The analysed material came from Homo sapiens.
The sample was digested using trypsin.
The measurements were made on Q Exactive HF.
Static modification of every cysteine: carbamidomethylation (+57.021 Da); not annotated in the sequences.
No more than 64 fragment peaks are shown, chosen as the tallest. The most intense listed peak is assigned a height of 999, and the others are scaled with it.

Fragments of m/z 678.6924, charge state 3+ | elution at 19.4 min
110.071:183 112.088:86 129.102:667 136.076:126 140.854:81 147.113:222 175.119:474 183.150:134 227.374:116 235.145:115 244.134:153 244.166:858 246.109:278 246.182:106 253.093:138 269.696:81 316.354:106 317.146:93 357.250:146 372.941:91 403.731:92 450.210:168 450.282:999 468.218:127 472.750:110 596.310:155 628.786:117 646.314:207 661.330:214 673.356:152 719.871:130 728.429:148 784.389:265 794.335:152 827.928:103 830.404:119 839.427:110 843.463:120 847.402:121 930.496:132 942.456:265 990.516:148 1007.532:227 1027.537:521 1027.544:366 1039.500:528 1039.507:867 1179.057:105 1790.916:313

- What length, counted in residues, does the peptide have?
  Length: 18 residues.

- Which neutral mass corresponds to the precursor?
  2033.055 Da, calculated as (m/z − 1.00728) × 3.

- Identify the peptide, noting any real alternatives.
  {"KDHSKPISNPSDNKELPK": 0.99}

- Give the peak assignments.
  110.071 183 immonium H
112.088 86 ?
129.102 667 y1-18
136.076 126 ?
140.854 81 ?
147.113 222 y1
175.119 474 ?
183.150 134 ?
227.374 116 ?
235.145 115 ?
244.134 153 ?
244.166 858 y2
246.109 278 ?
246.182 106 ?
253.093 138 ?
269.696 81 ?
316.354 106 ?
317.146 93 ?
357.250 146 y3
372.941 91 ?
403.731 92 b7^2+
450.210 168 b4-18
450.282 999 ?
468.218 127 b4
472.750 110 ?
596.310 155 b5
628.786 117 ?
646.314 207 ?
661.330 214 ?
673.356 152 ?
719.871 130 y13^2+
728.429 148 y6
784.389 265 ?
794.335 152 ?
827.928 103 ?
830.404 119 b15-18^2+
839.427 110 b15^2+
843.463 120 y7
847.402 121 ?
930.496 132 y8
942.456 265 ?
990.516 148 b9-17
1007.532 227 b9
1027.537 521 ?
1027.544 366 y9
1039.500 528 ?
1039.507 867 ?
1179.057 105 ?
1790.916 313 b16

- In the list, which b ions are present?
  b4, b5, b7, b9, b15 and b16.

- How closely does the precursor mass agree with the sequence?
  Calc. m/z 678.6920, error +0.6 ppm.